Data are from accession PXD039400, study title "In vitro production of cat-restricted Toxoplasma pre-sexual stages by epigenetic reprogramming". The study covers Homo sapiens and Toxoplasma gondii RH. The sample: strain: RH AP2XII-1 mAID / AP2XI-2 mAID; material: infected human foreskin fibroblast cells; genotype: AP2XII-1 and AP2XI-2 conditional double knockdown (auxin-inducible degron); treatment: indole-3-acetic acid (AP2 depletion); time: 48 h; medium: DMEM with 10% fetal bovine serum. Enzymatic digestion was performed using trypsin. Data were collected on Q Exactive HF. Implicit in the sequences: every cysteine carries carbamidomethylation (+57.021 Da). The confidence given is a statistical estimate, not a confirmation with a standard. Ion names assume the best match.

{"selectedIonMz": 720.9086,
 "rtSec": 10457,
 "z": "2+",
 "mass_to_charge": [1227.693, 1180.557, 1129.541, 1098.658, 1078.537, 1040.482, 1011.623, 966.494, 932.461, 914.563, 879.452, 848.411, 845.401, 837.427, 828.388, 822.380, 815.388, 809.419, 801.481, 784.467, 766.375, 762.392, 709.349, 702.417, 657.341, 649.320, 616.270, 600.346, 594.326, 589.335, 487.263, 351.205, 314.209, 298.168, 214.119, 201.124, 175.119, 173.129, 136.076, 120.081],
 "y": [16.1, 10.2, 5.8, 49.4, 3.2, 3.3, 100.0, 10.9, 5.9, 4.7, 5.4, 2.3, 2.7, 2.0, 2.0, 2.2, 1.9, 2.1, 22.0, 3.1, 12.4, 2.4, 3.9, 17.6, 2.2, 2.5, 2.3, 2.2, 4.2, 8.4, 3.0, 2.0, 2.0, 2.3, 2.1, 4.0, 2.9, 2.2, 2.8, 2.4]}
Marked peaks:
m/z 175.12: y1 +R
m/z 589.34: y5
m/z 702.42: y6 +L
m/z 801.48: y7 +V
m/z 914.56: y8 +I
m/z 1011.62: y9 +P
m/z 1098.66: y10 +S
m/z 1227.69: y11 +E
m/z 214.12: b3 +AAA
m/z 784.47: y7-NH3
Suggested sequence: AAAESPIVLAETLR [high]
PTMs: none; Molecular formula: C63H109N17O21; Calculated mass: 1439.7984 Da; Intensity explained: 67%; Bond coverage: 8 of 13; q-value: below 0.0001; Observed mass: 1439.803 Da; Residues the ladder does not order: A10-L13